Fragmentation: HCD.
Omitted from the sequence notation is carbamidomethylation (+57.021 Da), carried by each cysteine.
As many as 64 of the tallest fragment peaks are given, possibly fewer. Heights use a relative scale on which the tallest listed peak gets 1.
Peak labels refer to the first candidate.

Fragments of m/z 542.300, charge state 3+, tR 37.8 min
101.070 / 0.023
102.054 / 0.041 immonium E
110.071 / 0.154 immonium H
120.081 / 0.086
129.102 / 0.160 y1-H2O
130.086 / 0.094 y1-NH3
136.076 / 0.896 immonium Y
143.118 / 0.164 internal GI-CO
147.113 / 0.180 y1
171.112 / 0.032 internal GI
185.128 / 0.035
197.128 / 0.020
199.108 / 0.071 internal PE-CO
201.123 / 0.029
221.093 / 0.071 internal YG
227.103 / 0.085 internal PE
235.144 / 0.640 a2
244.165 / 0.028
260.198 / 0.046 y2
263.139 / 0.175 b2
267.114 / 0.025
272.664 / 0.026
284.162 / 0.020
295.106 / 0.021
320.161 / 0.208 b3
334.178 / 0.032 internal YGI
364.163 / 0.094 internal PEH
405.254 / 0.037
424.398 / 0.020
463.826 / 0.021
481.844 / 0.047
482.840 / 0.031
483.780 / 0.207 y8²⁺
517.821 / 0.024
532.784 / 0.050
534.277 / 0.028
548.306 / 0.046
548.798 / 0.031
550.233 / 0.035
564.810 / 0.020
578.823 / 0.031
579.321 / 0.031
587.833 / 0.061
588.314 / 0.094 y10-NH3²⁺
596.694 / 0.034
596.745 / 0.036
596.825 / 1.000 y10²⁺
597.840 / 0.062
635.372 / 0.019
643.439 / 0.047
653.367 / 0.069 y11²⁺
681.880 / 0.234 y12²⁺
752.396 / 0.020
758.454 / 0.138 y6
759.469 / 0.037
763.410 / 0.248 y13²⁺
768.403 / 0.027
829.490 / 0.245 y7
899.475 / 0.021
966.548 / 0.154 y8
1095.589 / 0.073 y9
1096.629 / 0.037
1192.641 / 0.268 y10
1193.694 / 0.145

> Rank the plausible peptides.
1. VYGIPEHADNLRLK (99%)

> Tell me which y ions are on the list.
y1, y2, y6, y7, y8, y9, y10, y11, y12 and y13.

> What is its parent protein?
Neutral alpha-glucosidase AB (GANAB, Q14697), residues 256 to 269.

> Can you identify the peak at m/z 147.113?
m/z 147.113, ion y1, the last residue (K), charge 1+.